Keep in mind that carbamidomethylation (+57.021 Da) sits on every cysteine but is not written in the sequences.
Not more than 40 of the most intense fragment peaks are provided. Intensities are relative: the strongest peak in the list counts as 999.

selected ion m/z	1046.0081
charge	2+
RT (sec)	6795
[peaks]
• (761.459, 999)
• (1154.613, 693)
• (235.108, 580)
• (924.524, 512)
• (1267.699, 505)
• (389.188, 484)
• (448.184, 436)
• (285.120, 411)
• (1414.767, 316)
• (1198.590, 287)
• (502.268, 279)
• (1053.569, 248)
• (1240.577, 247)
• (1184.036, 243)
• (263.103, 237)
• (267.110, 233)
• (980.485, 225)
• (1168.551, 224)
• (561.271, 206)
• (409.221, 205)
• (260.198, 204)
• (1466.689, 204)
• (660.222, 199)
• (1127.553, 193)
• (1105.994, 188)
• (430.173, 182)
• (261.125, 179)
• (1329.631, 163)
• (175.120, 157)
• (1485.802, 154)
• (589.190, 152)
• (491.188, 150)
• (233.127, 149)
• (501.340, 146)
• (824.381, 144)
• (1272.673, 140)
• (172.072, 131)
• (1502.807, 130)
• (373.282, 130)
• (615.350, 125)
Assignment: DFGNGDAFLTEYPYQILK [0.99]
Modified residues: none | Precursor mass error: +0.9 ppm | Matched intensity: 56% | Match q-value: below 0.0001 | Species: Bombyx mori | Residues whose order the peaks leave open: D1-F2, G3-G5, P13-Y14, L17-K18
Matched peaks:
260.198  y2
373.282  y3
501.340  y4
761.459  y6
924.524  y7
1053.569  y8
1154.613  y9
1267.699  y10
1414.767  y11
1485.802  y12
263.103  b2
491.188  b5
589.190  b6-NH3
660.222  b7-NH3
235.108  a2
172.072  int. GN
233.127  int. YP-CO
261.125  int. YP
502.268  int. PYQI
615.350  int. PYQIL

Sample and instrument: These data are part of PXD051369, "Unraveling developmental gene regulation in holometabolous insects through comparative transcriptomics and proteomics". Sample organism: Bombyx mori. Sample details: material: whole animal; time: pupa, day 3 post-pupation; stage: pupa. The proteins were cleaved with trypsin. Fragmentation was carried out by HCD, with Orbitrap Exploris 480 as the instrument.